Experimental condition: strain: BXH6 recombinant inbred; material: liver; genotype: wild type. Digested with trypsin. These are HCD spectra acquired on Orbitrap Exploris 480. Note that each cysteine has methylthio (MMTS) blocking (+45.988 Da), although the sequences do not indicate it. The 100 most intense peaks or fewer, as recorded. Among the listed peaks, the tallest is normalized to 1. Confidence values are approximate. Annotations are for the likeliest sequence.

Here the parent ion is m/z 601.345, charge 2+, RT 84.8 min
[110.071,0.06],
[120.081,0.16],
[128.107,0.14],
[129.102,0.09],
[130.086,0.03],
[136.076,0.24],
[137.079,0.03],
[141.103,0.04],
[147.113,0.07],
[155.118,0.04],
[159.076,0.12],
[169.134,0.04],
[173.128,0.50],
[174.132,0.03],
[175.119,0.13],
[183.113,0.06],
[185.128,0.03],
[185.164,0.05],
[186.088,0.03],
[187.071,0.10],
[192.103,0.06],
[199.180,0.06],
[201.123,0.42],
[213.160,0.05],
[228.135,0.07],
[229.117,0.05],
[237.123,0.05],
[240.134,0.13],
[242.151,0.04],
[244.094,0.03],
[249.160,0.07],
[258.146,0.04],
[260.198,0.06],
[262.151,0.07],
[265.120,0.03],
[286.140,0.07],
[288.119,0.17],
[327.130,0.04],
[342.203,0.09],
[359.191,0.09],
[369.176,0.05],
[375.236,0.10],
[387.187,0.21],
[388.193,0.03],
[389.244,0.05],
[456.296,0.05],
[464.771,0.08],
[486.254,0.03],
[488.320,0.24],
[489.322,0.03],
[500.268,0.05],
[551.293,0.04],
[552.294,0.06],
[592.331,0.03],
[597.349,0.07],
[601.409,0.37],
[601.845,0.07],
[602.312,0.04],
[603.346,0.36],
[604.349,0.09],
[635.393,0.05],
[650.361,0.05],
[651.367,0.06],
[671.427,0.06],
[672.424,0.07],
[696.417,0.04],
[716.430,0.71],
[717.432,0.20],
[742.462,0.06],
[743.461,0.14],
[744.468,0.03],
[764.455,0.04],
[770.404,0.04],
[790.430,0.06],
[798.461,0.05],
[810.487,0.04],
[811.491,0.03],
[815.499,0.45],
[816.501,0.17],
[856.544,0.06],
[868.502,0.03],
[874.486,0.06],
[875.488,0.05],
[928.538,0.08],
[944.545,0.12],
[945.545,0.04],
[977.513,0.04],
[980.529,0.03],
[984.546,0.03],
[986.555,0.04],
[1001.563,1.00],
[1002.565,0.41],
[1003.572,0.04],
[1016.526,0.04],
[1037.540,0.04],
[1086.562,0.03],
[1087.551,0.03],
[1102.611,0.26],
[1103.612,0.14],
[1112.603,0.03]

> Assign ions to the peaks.
y1+ +R 175.119, y2+ +S 262.151, y3+ +L 375.236, y4+ +I 488.320, y5+ +D 603.346, y6+ +L 716.430, y7+ +V 815.499, y8+ +E 944.545, y9+ +G 1001.563, y10+ +T 1102.611, b2+ +VT 201.123, b3+ +G 258.146, b4+ +E 387.187, b5+ +V 486.254, b2-H2O+ 183.113, b3-H2O+ 240.134, b4-H2O+ 369.176, a2+ 173.128, a4+ 359.191, internal TG 159.076, internal VL-CO 185.164, internal GE 187.071, internal VL 213.160, internal EV 229.117, internal GEV 286.140, internal TGE 288.119, internal EVL 342.203, a2+ 13C 174.132, b4+ 13C 388.193, y4+ 13C 489.322, y5+ 13C 604.349, y6+ 13C 717.432, y7+ 13C 816.501, y8+ 13C 945.545, y9+ 13C 1002.565, y9+ 13C2 1003.572, y10+ 13C 1103.612

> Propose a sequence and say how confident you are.
VTGEVLDILSR
Match probability: 0.99

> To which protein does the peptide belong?
Flotillin-1 (Flot1, Q9Z1E1), residues 393 to 403 (other genes whose proteins hold it: 1).

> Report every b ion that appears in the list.
b2, b3, b4 and b5.

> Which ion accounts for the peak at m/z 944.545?
m/z 944.545 is y8+: the last 8 residues (EVLDILSR), charge 1+.